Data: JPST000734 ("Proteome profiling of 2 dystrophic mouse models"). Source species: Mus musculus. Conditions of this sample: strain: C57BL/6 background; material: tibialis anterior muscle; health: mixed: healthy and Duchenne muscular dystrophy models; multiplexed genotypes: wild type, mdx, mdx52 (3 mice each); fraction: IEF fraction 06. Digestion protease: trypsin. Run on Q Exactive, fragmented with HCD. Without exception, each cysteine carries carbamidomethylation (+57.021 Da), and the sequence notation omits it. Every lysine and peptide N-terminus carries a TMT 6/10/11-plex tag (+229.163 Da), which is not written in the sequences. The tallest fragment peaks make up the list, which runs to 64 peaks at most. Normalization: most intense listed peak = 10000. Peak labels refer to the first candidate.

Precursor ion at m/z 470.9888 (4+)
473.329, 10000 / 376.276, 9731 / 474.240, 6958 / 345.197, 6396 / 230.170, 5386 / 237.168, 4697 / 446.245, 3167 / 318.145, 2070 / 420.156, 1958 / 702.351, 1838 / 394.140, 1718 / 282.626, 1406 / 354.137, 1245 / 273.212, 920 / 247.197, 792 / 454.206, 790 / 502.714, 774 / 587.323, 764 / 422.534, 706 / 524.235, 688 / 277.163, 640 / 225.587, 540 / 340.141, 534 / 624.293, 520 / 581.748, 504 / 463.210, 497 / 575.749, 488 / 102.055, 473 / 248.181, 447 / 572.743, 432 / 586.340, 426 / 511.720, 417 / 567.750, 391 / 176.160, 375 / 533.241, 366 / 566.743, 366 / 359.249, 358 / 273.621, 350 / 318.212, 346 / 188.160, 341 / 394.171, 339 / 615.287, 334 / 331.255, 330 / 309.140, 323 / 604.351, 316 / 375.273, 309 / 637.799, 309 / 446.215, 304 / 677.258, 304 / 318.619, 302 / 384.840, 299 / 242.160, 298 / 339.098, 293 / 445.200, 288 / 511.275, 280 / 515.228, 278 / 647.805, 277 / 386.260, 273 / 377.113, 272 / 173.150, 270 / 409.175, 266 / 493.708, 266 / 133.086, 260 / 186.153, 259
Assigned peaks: 102.06: imm E | 230.17: cleaved tag | 237.17: y2++ | 345.20: b1 | 359.25: y1-NH3 | 376.28: y1 | 446.25: a2 | 473.33: y2 | 474.24: b2 | 587.32: b3 | 647.81: y10++ | 702.35: b4
Peptide candidates: {"DEIDAPNASLDPK with a calcium ion in place of two protons (+37.947 Da) (unlocalised)": "probable"}
Source protein: Titin (Ttn, A2ASS6); Protein positions: 26489-26501; Species: Mus musculus